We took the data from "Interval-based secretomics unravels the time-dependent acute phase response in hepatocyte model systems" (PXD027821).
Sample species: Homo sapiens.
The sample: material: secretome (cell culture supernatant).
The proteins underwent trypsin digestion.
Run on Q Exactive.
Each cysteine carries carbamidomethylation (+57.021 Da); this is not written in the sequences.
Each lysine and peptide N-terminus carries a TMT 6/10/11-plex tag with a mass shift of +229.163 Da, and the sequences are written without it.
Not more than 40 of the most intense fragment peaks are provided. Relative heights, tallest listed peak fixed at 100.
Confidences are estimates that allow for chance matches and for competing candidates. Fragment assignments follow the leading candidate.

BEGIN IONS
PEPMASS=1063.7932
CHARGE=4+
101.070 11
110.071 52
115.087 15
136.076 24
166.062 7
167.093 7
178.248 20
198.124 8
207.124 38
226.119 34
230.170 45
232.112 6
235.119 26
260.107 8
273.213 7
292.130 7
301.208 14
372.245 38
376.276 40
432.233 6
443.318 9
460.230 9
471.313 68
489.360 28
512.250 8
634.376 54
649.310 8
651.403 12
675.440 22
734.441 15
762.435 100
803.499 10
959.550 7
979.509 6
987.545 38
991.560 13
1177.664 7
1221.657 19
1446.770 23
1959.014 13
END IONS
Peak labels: 101.070 = Q immonium; 110.071 = H immonium; 136.076 = Y immonium; 198.124 = QP-CO internal; 207.124 = PH-CO internal; 226.119 = QP internal; 230.170 = whole tag; 232.112 = CV-CO internal; 235.119 = PH internal; 260.107 = CV internal; 273.213 = a1+; 292.130 = YQ internal; 301.208 = b1+; 372.245 = b2+; 376.276 = y1+; 443.318 = a3+; 460.230 = PQPH internal; 471.313 = b3+; 489.360 = y2+; 512.250 = PPPYG internal; 634.376 = b4+; 649.310 = PPPYGH internal; 675.440 = y3+; 734.441 = a5+; 762.435 = b5+; 803.499 = y4+; 959.550 = a7+; 979.509 = b16++; 987.545 = b7+; 991.560 = y6+; 1177.664 = y8+; 1221.657 = b9+; 1446.770 = b11+
First choice: AAVYQPQPHPQPPPYGHCVTDSGVVYSVGMQWLK
Certainty: 90%
Modified residues: only the fixed ones; Formula: C189[13C]8H293N47[15N]2O52S2; Monoisotopic mass: 4251.1440 Da; Precursor error: -0.1 ppm; Explained intensity: 91%; Bond coverage: 15 of 33; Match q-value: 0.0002; From protein: Fibronectin (FN1, P02751); Protein positions: 291-324